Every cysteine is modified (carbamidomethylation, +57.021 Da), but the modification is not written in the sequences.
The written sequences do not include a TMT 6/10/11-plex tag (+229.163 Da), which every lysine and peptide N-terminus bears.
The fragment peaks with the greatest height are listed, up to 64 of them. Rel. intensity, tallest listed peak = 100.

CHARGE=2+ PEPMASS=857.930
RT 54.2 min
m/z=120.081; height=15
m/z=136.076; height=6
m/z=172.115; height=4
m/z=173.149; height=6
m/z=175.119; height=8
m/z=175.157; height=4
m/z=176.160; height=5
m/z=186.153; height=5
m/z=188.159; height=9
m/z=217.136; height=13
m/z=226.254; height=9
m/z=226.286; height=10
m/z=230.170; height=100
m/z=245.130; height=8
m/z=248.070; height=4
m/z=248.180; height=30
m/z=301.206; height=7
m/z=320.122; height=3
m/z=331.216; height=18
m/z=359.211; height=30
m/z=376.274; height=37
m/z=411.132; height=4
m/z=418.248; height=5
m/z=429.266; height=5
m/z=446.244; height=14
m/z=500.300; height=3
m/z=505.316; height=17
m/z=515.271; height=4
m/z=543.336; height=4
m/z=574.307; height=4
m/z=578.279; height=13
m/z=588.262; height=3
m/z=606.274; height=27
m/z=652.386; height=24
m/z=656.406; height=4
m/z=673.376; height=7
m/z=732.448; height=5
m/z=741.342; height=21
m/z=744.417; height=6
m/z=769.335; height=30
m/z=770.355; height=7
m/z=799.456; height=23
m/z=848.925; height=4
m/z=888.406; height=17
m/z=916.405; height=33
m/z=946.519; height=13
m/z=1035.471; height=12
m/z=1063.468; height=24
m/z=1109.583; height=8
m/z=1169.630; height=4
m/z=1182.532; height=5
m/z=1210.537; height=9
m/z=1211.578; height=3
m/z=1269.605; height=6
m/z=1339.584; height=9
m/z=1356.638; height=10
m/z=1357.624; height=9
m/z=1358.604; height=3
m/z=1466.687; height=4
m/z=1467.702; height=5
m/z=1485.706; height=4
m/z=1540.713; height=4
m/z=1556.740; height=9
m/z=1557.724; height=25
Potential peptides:
1. ESCYFFFEK: firm, 99%
Elemental formula: C76[13C]8H117N13[15N]2O21S
Theoretical neutral mass: 1713.8478 Da
Bond coverage: 8 of 8
Precursor neutral mass: 1713.845 Da
Order not shown by the fragments: none
Identified fragments: tag ion at 230.170 | y1 at 376.274 | b5 at 916.405 | b1 at 359.211 | b4 at 769.335 | b3 at 606.274 | b6 at 1063.468 | y3 at 652.386 | y4 at 799.456 | a4 at 741.342 | a1 at 331.216 | a5 at 888.406 | y2 at 505.316 | immonium F at 120.081 | b2 at 446.244 | a3 at 578.279 | y5 at 946.519 | a6 at 1035.471 | y8 at 1356.638 | b7 at 1210.537 | b8 at 1339.584 | y6 at 1109.583 | y7 at 1269.605 | immonium Y at 136.076 | a2 at 418.248 | int(SCY) at 411.132 | int(SC) at 248.070 | p-H2O++ at 848.925 | b3-H2O at 588.262

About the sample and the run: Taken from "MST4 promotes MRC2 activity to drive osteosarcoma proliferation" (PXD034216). The sample analysed here came from Homo sapiens. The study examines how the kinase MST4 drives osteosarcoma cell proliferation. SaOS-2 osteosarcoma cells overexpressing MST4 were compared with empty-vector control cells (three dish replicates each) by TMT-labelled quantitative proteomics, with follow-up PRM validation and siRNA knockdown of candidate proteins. Enzyme: trypsin. MS/MS on Orbitrap Fusion, fragmentation by HCD.